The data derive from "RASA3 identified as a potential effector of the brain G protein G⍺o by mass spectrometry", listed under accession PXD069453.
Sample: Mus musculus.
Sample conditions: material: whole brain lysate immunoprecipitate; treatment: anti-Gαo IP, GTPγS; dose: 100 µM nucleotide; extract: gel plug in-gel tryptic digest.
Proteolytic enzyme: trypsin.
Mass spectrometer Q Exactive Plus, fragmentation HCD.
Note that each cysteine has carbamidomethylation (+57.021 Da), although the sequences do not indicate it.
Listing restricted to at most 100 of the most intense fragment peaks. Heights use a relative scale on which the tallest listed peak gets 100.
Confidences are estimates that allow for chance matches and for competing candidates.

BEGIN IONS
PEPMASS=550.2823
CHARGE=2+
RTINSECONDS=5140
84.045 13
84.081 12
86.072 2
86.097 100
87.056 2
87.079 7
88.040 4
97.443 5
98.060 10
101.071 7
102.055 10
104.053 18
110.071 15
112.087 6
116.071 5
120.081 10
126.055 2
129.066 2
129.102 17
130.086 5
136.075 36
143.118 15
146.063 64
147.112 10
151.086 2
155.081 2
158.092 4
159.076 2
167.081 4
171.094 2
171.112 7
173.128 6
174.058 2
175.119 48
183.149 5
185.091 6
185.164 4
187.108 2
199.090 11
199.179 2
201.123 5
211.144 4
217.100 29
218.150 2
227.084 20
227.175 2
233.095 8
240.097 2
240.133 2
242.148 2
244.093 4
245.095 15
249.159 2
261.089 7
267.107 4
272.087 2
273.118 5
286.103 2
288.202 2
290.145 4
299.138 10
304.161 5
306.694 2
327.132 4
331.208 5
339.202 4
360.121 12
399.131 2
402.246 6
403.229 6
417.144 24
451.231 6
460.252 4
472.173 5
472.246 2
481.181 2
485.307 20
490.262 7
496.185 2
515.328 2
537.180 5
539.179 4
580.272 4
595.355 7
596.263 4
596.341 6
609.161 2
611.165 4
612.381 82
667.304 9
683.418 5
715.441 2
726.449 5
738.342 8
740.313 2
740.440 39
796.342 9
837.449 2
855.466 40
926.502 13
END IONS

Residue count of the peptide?
Residue count: 11.

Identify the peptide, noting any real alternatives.
(+26)-M(ox)ADGAPLAGVR (90%)

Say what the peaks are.
175.119 y1
331.208 y3
402.246 y4
515.328 y5
612.381 y6
306.694 y6++
683.418 y7
740.440 y8
855.466 y9
926.502 y10
174.058 b1
245.095 b2
360.121 b3
417.144 b4
158.092 y1-NH3
595.355 y6-NH3
837.449 y9-H2O
227.084 b2-H2O
399.131 b4-H2O
146.063 a1
217.100 a2
101.071 int GA-CO
129.066 int GA
183.149 int PL-CO
211.144 int PL
242.148 int LAG
244.093 int ADG
339.202 int GAPL
86.097 imm(L/I)
88.040 imm(D)
104.053 imm(M)
112.087 imm(R-NH3)